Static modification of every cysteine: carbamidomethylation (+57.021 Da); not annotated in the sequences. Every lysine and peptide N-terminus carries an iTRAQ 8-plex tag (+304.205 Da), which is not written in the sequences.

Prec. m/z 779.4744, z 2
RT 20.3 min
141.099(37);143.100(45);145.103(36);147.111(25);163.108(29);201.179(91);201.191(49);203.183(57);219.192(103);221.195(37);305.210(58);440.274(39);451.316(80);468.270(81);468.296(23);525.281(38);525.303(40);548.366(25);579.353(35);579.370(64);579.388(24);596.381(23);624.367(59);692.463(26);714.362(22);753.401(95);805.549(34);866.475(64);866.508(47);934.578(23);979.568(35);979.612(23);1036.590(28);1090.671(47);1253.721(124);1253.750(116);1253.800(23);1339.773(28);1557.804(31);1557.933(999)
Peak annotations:
305.21: cleaved tag
440.27: a1
451.32: y1
468.27: b1
525.30: b2
579.37: y3
596.38: a3
624.37: b3
692.46: y4
753.40: b4
805.55: y5
866.51: b5
934.58: y6
979.57: b6
1036.59: b7
1090.67: y8
1557.93: prec
Proposed peptides:
1. YGVELIGAK [99%]
Molecular formula: C58[13C]14H120N16[15N]2O19 | Theoretical neutral mass: 1556.9388 Da | Precursor error: -2.9 ppm | Bonds covered: 8 of 8 | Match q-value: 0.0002 | Neutral mass: 1556.934 Da | Stretches of unproven order: none

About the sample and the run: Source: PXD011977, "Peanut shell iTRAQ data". Origin (species): Arachis hypogaea. Experimental condition: run type: fraction series; material: shell; extract: high-pH reversed-phase peptide fraction; itraq channels: mixed treatment conditions. The proteins had been digested by trypsin. Measured on TripleTOF 5600.